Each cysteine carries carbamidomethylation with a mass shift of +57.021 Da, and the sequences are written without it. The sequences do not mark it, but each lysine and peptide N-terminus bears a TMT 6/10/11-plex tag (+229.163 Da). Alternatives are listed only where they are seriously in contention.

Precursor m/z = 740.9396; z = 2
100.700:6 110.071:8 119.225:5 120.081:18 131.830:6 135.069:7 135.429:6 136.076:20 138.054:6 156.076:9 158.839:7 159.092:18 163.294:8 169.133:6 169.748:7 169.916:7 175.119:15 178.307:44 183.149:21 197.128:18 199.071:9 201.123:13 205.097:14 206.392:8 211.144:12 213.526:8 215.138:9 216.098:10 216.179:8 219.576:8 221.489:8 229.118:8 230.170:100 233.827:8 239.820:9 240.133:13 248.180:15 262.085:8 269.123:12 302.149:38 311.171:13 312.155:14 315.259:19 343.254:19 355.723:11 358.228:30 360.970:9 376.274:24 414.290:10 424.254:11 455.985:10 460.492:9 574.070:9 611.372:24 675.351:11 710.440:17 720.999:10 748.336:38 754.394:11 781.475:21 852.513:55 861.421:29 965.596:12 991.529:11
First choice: QPVGVAAIITPW
Probability: 99%
PTMs: only the fixed ones
Formula: C68[13C]4H114N15[15N]O17
Calculated mass: 1479.8652 Da
Mass error: -0.4 ppm
Matched intensity: 34%
Source protein: Succinate-semialdehyde dehydrogenase, mitochondrial (Aldh5a1, Q8BWF0)
Position in protein: 181-192
Order not fixed by the main ion series: P2-G4, I9-T10
Ions assigned:
- imm W, 159.092
- y1, 205.097
- cleaved tag, 230.170
- y2, 302.149
- b1, 358.228
- PVGVA internal, 424.254
- b4, 611.372
- b5, 710.440
- b6, 781.475
- b7, 852.513
- b8, 965.596

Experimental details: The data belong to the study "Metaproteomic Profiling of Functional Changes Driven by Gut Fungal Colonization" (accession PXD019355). Sample origin: Mus musculus. The sample: material: jejunal tissue. Protein cleavage by trypsin. Tandem mass spectra were obtained on Orbitrap Fusion Lumos by means of HCD fragmentation.